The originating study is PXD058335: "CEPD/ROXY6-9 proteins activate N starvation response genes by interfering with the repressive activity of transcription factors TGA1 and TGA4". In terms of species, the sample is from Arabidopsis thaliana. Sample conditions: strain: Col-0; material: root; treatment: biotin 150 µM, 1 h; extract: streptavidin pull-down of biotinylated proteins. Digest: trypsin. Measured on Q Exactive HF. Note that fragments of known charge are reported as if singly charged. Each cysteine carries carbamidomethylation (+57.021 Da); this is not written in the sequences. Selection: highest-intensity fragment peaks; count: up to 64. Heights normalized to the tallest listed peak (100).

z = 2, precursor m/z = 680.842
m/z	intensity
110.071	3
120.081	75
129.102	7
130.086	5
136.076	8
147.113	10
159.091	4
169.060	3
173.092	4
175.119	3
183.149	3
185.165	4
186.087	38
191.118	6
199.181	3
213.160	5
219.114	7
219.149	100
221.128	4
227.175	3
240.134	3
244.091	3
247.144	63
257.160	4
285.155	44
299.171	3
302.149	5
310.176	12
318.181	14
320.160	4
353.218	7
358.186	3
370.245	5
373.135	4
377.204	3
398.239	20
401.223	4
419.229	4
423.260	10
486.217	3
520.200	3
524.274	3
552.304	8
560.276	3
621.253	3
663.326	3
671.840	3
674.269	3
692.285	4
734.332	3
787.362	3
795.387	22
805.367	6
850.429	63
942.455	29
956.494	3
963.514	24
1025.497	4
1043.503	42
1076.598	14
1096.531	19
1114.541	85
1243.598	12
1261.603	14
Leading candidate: VFATFNEELYK
Estimated confidence: 99%
Runners-up: none
Formula: C65H93N13O19 | Theoretical neutral mass: 1359.6711 Da | Intensity explained: 66% | Source protein: Topless-related protein 2 (TPR2, Q9LRZ0) | Species: Arabidopsis thaliana | Neutral mass: 1359.669 Da
Peak assignments:
- y1, 147.113
- y2, 310.176
- y3, 423.260
- y4, 552.304
- y6, 795.387
- y7, 942.455
- y8, 1043.503
- y9, 1114.541
- y10, 1261.603
- b2, 247.144
- b3, 318.181
- b4, 419.229
- y1-H2O, 129.102
- y1-NH3, 130.086
- y8-H2O, 1025.497
- y9-H2O, 1096.531
- y10-H2O, 1243.598
- a2, 219.149
- prec-H2O++, 671.840
- int. AT, 173.092
- int. FA-CO, 191.118
- int. FA, 219.114
- int. NE, 244.091
- int. FAT-H2O, 302.149
- int. FAT, 320.160
- int. NEE, 373.135
- int. NEEL, 486.217
- int. FNEE, 520.200
- immonium F, 120.081
- immonium Y, 136.076